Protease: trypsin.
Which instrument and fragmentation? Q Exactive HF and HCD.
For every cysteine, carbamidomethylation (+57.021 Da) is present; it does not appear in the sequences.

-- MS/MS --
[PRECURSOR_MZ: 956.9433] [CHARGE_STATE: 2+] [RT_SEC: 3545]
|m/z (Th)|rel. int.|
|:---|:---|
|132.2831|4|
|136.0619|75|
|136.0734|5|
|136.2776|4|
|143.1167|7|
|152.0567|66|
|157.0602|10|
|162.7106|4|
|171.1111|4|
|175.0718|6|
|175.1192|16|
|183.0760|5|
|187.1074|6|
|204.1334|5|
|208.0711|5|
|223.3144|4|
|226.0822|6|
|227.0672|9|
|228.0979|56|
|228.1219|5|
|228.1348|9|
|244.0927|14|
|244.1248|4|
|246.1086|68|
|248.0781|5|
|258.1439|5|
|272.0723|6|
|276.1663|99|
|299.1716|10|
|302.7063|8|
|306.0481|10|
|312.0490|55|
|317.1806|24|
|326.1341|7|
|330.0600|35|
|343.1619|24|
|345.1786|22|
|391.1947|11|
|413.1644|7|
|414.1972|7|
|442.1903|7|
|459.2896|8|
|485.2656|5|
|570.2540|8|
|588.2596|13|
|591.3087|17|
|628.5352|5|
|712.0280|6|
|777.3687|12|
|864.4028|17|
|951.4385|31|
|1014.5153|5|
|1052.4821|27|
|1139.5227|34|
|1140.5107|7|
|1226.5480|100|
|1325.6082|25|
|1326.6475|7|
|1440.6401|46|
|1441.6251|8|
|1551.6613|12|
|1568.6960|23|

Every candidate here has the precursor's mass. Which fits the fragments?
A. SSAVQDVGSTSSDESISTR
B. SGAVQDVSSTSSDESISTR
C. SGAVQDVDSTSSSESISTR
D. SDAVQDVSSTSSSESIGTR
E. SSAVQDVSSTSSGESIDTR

Answer: E

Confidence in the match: almost certain, 99%
Fragment assignments: 143.1167 = internal AV-CO, 157.0602 = b2-H2O, 171.1111 = internal AV, 175.0718 = b2, 175.1192 = y1, 187.1074 = internal VS, 228.0979 = b3-H2O, 228.1348 = internal VQ, 244.0927 = internal QD, 246.1086 = b3, 258.1439 = internal SAV, 276.1663 = y2, 299.1716 = internal AVQ, 317.1806 = a4, 343.1619 = internal VQD, 345.1786 = b4, 391.1947 = y3, 414.1972 = internal AVQD, 570.2540 = y11(2+), 588.2596 = b6, 591.3087 = y5, 777.3687 = y7, 864.4028 = y8, 951.4385 = y9, 1052.4821 = y10, 1139.5227 = y11, 1226.5480 = y12, 1325.6082 = y13, 1440.6401 = y14, 1551.6613 = y15-NH3, 1568.6960 = y15